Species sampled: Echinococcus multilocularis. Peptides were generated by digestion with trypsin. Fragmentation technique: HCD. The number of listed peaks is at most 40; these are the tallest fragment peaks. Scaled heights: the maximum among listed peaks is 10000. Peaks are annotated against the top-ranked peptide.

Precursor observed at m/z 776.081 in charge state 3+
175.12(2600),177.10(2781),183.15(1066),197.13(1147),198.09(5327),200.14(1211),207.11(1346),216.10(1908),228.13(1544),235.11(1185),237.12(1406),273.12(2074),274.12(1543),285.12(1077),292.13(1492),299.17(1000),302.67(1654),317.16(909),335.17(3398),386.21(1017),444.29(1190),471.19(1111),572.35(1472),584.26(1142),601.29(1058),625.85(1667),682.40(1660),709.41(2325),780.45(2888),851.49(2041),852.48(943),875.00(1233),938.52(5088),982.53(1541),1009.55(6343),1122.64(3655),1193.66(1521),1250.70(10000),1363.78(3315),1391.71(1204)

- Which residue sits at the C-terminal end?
  Arginine [R].

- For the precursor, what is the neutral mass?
  Neutral mass = 3 × (m/z − 1.00728) = 2325.221 Da.

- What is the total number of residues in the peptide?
  Residue count: 25.

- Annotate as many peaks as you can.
  1250.70: y13; 1009.55: y10; 198.09: b3-H2O; 938.52: y9; 1122.64: y11; 1363.78: y14; 780.45: y7; 175.12: y1; 709.41: y6; 273.12: internal SAN; 851.49: y8; 216.10: b3; 625.85: y13++; 682.40: y14++; 228.13: internal NL; 274.12: internal SGF-H2O; 982.53: y21++; 1193.66: y12; 292.13: internal SGF; 572.35: y5; 207.11: internal FS-CO; 875.00: y18++; 200.14: internal NL-CO; 444.29: y4; 235.11: internal FS; 386.21: internal SANL; 299.17: internal ANL

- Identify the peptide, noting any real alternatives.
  {"ASGFSGASANLIGALASAAHQGLVR": "99%"}